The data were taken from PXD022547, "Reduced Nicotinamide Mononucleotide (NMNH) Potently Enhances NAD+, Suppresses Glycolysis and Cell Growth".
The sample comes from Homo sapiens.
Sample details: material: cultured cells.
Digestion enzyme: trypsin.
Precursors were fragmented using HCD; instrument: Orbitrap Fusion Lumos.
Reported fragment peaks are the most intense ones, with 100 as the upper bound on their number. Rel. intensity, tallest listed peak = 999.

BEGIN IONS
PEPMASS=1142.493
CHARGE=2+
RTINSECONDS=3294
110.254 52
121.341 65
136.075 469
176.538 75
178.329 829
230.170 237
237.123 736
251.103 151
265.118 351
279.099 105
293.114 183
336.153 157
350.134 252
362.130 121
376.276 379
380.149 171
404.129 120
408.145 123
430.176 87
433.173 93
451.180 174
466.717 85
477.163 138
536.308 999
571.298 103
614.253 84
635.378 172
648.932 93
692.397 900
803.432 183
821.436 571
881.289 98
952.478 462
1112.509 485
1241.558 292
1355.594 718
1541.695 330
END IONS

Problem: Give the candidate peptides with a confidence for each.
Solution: TYADYESVNEC[Carbamidomethyl]MEGVC[Carbamidomethyl]K[TMT6plex] 0.99

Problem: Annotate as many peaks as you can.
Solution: 536.308: y2, 692.397: y4, 237.123: a2, 1355.594: y9, 821.436: y5, 1112.509: y7, 136.075: immonium Y, 952.478: y6, 376.276: y1, 265.118: b2, 1541.695: y11, 1241.558: y8, 350.134: YAD internal, 230.170: cleaved tag, 293.114: YE internal, 803.432: y5-H2O, 451.180: b4, 635.378: y3, 336.153: b3, 251.103: DY-CO internal, 279.099: DY internal, 433.173: b4-H2O, 614.253: b5

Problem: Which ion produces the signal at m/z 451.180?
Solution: At m/z 451.180: b4, corresponding to the first 4 residues (TYAD), charge 1+.

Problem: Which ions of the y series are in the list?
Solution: y1, y2, y3, y4, y5, y6, y7, y8, y9 and y11.

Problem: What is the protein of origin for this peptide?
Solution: Enhancer of rudimentary homolog (ERH, P84090), residues 18 to 34.